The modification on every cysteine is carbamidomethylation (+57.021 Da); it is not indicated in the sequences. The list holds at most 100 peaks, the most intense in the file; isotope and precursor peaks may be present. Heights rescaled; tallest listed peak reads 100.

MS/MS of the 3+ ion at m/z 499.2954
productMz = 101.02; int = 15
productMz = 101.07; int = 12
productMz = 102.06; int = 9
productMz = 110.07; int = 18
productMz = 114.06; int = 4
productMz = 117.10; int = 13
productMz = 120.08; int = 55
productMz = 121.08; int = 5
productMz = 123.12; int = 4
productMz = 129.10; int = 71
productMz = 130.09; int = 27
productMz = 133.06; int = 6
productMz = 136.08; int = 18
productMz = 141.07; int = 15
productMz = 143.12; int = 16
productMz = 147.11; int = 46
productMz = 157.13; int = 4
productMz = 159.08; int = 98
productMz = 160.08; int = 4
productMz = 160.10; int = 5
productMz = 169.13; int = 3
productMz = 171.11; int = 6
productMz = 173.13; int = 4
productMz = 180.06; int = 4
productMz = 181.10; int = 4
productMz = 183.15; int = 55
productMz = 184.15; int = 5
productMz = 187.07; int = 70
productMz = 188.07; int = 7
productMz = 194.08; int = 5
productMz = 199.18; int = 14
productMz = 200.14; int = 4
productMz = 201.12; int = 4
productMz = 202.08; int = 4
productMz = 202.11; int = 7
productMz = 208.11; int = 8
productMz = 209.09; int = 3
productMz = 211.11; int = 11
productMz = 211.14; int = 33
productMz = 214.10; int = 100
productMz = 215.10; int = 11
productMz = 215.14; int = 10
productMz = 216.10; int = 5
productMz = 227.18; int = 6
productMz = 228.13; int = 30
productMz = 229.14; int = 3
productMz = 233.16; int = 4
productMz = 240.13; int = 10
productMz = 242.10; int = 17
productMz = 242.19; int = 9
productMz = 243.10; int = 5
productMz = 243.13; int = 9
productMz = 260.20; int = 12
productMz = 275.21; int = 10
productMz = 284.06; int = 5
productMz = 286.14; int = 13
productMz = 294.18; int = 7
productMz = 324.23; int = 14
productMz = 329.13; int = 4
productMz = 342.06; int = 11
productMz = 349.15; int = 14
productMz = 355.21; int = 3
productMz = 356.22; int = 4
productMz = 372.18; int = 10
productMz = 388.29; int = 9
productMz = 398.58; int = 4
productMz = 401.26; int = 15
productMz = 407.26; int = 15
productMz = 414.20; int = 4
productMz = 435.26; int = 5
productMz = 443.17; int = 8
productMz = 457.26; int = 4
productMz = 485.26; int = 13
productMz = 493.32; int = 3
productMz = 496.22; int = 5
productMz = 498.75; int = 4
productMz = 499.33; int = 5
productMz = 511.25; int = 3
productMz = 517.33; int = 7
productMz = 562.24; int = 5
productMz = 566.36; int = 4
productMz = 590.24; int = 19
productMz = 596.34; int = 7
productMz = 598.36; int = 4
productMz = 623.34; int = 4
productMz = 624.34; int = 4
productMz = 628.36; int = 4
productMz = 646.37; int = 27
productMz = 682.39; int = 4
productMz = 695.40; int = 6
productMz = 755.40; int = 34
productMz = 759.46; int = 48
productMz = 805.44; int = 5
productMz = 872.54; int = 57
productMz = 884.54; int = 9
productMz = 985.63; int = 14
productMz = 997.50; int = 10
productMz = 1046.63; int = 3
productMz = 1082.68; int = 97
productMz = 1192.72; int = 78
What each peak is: 147.11 [y1 +K], 275.21 [y2 +K], 388.29 [y3 +L], 517.33 [y4 +E], 646.37 [y5 +E], 759.46 [y6 +L], 872.54 [y7 +I], 985.63 [y8 +I], 493.32 [y8(2+)], 1082.68 [y9 +P], 187.07 [b2 +DA], 286.14 [b3 +V], 414.20 [b4 +Q], 511.25 [b5 +P], 624.34 [b6 +I], 129.10 [y1-H2O], 130.09 [y1-NH3], 628.36 [y5-H2O], 1192.72 [y10-H2O], 159.08 [a2], 596.34 [a6], 143.12 [int AV-CO], 171.11 [int AV], 183.15 [int PI-CO], 199.18 [int II-CO], 200.14 [int VQ-CO], 211.14 [int PI], 215.14 [int LE-CO], 227.18 [int II], 228.13 [int VQ], 242.19 [int LK], 243.13 [int LE], 324.23 [int PII], 356.22 [int ILE], 372.18 [int LEE], 485.26 [int ILEE], 566.36 [int PIILE], 695.40 [int PIILEE], 101.07 [immonium Q], 102.06 [immonium E], 160.08 [a2 isotope], 184.15 [int PI-CO isotope], 188.07 [b2 isotope], 229.14 [int VQ isotope]
Peptide candidates:
  DAVQPIILEELKK (0.99)
Calculated mass: 1494.8657 Da; Error: -0.9 ppm; Bond coverage: 11 of 12; Protein: Renalase (rnls, Q6DHI7); Location: 262-274; Taxon: Danio rerio

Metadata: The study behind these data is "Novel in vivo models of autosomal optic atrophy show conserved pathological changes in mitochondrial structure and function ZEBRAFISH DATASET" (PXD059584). The sample derives from Danio rerio. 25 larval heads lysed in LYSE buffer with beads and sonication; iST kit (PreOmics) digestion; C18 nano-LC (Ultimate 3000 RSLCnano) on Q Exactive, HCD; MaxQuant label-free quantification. Recorded for this sample: material: larval heads. Peptides were produced with trypsin as the protease. The instrument in this experiment was Q Exactive. Note that fragments of known charge are reported as if singly charged.